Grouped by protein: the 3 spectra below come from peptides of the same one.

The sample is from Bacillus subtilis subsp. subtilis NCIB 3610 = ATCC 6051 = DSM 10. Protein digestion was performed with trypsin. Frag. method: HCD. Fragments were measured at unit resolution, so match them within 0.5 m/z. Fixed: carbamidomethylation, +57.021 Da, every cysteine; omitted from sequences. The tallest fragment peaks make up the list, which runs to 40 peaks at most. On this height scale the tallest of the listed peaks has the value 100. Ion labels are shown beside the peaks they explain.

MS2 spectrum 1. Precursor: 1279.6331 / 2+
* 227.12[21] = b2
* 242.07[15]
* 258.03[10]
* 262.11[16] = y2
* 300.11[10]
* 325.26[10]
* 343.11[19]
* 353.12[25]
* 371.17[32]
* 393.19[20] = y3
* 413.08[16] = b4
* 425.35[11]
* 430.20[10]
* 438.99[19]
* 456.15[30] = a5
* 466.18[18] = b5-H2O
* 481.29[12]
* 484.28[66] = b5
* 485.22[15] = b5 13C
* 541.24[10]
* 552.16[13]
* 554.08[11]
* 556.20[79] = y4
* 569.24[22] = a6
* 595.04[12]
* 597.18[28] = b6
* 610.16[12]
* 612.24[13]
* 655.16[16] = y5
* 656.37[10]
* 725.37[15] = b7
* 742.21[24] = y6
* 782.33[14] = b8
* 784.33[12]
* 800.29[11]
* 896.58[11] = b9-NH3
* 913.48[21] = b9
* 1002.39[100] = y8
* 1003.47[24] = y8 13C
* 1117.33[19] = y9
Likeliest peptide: LLEGAIQGMLSTLNDPYSVYMDK, 0.99

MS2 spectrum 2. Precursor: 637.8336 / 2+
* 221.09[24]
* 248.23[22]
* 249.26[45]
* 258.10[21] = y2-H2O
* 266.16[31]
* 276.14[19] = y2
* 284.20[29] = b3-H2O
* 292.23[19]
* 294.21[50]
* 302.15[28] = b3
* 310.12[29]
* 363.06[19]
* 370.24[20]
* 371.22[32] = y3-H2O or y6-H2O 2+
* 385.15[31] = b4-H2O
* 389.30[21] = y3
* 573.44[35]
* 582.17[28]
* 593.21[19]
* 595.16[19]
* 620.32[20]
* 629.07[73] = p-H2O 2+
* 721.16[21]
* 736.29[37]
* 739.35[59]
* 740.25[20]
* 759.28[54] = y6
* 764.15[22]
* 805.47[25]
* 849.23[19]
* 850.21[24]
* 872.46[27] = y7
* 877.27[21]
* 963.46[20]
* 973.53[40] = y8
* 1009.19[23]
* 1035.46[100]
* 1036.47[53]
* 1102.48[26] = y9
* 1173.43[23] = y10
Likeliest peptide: TAETLNQQIEK, 0.99

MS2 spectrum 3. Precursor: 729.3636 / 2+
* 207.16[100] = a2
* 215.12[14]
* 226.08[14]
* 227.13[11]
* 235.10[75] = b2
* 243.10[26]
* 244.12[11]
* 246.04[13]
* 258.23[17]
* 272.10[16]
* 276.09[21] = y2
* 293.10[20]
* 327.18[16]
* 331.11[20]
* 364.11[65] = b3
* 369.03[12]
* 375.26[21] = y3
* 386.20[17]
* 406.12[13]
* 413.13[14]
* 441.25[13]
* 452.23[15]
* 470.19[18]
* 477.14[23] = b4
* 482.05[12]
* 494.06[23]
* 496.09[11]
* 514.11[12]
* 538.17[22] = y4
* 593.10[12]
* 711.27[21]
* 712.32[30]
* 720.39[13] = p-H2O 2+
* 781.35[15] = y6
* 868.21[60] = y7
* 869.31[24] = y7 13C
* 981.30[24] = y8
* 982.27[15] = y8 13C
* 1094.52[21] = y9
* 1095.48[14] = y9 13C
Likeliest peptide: AYELISNEYVEK, 0.99

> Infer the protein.
Carboxy-terminal processing protease CtpB (ctpB, O35002).

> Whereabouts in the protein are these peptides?
AYELISNEYVEK (58-69), LLEGAIQGMLSTLNDPYSVYMDK (75-97), TAETLNQQIEK (449-459).

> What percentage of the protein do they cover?
Coverage = 46/480 residues = 10%.